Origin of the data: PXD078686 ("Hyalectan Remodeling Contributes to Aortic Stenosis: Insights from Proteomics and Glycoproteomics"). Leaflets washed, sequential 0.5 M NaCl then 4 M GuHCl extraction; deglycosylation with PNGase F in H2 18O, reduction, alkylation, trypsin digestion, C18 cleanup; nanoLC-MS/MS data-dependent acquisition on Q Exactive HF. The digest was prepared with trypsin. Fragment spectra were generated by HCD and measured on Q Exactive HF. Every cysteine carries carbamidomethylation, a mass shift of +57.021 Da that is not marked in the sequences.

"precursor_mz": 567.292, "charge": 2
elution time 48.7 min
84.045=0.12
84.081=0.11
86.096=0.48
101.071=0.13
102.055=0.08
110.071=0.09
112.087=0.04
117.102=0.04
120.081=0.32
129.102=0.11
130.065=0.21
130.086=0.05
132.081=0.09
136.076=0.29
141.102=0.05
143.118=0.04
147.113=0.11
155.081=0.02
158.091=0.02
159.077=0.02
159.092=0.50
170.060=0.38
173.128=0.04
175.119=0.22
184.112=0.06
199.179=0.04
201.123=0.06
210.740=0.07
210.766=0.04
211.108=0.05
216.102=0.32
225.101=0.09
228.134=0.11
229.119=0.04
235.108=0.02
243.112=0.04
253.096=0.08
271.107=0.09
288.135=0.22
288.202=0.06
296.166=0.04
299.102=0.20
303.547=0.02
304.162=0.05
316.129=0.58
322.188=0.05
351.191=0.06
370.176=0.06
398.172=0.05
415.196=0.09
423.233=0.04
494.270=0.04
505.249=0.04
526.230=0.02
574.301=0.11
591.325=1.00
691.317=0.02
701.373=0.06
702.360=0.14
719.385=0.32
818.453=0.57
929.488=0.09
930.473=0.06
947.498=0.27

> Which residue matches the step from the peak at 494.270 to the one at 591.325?
With a residue mass of 97.053, proline (P) matches the gap of 97.055.

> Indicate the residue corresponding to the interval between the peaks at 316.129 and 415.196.
The separation is 99.067, consistent with valine (V) at residue mass 99.068.

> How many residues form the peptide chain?
It contains 9 residues.

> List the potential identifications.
{"WEVQPATFR": "very high"}

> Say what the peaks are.
84.05 [immonium E-18]; 101.07 [immonium Q]; 102.06 [immonium E]; 112.09 [immonium R-17]; 120.08 [immonium F]; 158.09 [y1-17]; 159.09 [immonium W]; 175.12 [y1]; 201.12 [internal-EV-28]; 211.11 [internal-EV-18]; 228.13 [internal-VQ]; 229.12 [internal-EV]; 288.14 [a2]; 296.17 [y5^2]; 316.13 [b2]; 322.19 [y2]; 351.19 [y6-18^2]; 415.20 [b3]; 423.23 [y3]; 494.27 [y4]; 526.23 [b4-17]; 574.30 [y5-17]; 591.33 [y5]; 701.37 [y6-18]; 702.36 [y6-17]; 719.39 [y6]; 818.45 [y7]; 929.49 [y8-18]; 930.47 [y8-17]; 947.50 [y8]